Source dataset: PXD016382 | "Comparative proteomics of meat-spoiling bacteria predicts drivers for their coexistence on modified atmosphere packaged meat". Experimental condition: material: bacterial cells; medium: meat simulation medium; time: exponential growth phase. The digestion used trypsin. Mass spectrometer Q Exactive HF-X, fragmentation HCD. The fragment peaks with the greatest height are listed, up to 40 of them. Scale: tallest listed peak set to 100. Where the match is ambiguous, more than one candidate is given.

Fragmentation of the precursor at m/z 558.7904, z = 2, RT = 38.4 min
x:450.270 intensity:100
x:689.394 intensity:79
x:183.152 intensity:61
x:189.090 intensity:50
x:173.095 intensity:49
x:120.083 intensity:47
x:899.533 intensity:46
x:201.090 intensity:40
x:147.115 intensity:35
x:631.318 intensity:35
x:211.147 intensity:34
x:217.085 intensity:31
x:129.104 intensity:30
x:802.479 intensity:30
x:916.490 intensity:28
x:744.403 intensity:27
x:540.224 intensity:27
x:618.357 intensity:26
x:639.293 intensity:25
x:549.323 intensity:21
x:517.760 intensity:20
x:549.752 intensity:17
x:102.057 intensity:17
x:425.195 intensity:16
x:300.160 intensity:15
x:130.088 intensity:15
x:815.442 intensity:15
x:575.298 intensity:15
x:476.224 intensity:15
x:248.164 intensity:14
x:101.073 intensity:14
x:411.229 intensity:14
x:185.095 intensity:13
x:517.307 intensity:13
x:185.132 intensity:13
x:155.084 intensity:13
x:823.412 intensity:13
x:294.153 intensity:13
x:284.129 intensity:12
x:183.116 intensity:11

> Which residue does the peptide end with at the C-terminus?
K, that is, lysine.

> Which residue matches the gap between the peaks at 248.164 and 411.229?
The distance between the peaks is 163.065, which fits the residue mass of tyrosine (Y), 163.063.

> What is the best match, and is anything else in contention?
AETALGYYTK
Estimated probability: 0.99

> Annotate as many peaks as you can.
173.095 -> a2 | 201.090 -> b2 | 147.115 -> y1 | 631.318 -> y5 | 129.104 -> y1-H2O | 916.490 -> y8 | 744.403 -> y6 | 102.057 -> immonium E | 130.088 -> y1-NH3 | 815.442 -> y7 | 248.164 -> y2 | 411.229 -> y3 | 284.129 -> b3-H2O

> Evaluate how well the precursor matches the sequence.
The calculated value is m/z 558.7822, and the resulting error is +14.6 ppm.

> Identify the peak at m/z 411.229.
m/z 411.229 is identified as y3, representing the last 3 residues (YTK), charge 1+.

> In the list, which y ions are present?
y1, y2, y3, y5, y6, y7 and y8.

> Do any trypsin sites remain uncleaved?
There are none.